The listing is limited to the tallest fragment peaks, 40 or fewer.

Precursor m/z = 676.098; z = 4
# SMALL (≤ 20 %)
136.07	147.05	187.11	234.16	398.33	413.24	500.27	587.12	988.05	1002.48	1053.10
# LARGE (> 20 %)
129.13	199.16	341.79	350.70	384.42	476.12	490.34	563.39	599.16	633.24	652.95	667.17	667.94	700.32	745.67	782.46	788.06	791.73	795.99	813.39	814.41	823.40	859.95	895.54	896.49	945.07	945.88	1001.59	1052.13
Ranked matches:
1. RAGQSVTIVAQYRPEEYSRFESK	0.99
Modified residues: none
Chemical formula: C118H185N35O38
Matched intensity: 55%
Bonds covered: 10 of 22
Order not shown by the fragments: R1-Q4, Y12-E21
Fragment assignments: [(129.13, "a1 or y1-H2O"), (136.07, "Y immonium"), (147.05, "y1"), (234.16, "y2"), (350.70, "b7^2"), (413.24, "b4"), (500.27, "b5"), (599.16, "b6"), (667.94, "y16^3"), (700.32, "b7"), (795.99, "y12^2"), (813.39, "b8"), (823.40, "b21^3"), (859.95, "y13^2"), (895.54, "y14^2"), (945.07, "y15^2"), (1001.59, "y16^2"), (1052.13, "y17^2")]

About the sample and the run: The biological material was derived from Mus musculus. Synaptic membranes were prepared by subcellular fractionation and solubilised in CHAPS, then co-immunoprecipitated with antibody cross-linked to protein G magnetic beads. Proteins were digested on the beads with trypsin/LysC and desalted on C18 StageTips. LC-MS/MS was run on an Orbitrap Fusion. Sample details: strain: Swiss; material: brain synaptic membrane fraction; time: postnatal day 15; extract: co-immunoprecipitation, on-bead tryptic digest. Protease used: trypsin. These are HCD spectra acquired on Orbitrap Fusion. Fragment tolerance: 0.5 m/z.